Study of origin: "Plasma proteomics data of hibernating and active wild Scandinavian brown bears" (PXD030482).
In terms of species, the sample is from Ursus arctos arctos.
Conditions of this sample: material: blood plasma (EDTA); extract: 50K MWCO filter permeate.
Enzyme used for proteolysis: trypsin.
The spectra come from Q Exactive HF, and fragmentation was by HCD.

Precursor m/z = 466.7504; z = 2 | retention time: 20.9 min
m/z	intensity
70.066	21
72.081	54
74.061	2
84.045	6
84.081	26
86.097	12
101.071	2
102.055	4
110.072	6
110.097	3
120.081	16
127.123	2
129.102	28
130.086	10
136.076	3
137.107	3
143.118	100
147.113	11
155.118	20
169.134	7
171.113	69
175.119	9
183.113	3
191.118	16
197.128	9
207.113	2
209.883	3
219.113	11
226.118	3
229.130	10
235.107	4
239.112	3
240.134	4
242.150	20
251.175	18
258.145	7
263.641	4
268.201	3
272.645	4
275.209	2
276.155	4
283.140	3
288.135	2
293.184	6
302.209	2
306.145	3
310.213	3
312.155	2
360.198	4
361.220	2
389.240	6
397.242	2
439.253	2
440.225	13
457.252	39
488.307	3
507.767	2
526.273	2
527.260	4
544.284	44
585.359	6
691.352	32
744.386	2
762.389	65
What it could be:
- AVAFSPGQR: 99%
Formula: C41H65N13O12 | Precursor mass error: -1.4 ppm | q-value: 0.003 | Stretches of unproven order: A1-V2, G7-Q8
Ion assignments:
70.066	21	Imm-P
72.081	54	Imm-V
74.061	2	?
84.045	6	Imm-Q-NH3
84.081	26	?
86.097	12	?
101.071	2	Imm-Q
102.055	4	?
110.072	6	?
110.097	3	?
120.081	16	Imm-F
127.123	2	?
129.102	28	?
130.086	10	?
136.076	3	?
137.107	3	?
143.118	100	a2
147.113	11	?
155.118	20	?
169.134	7	?
171.113	69	b2
175.119	9	y1
183.113	3	?
191.118	16	int. AF-CO
197.128	9	?
207.113	2	int. FS-CO
209.883	3	?
219.113	11	int. AF
226.118	3	?
229.130	10	y4 2+
235.107	4	int. FS
239.112	3	?
240.134	4	?
242.150	20	b3
251.175	18	?
258.145	7	?
263.641	4	y5-H2O 2+
268.201	3	?
272.645	4	y5 2+
275.209	2	?
276.155	4	?
283.140	3	int. PGQ
288.135	2	int. AFS-H2O
293.184	6	?
302.209	2	?
306.145	3	int. AFS
310.213	3	?
312.155	2	?
360.198	4	y3
361.220	2	?
389.240	6	?
397.242	2	?
439.253	2	?
440.225	13	y4-NH3
457.252	39	y4
488.307	3	?
507.767	2	?
526.273	2	y5-H2O
527.260	4	y5-NH3
544.284	44	y5
585.359	6	?
691.352	32	y6
744.386	2	y7-H2O
762.389	65	y7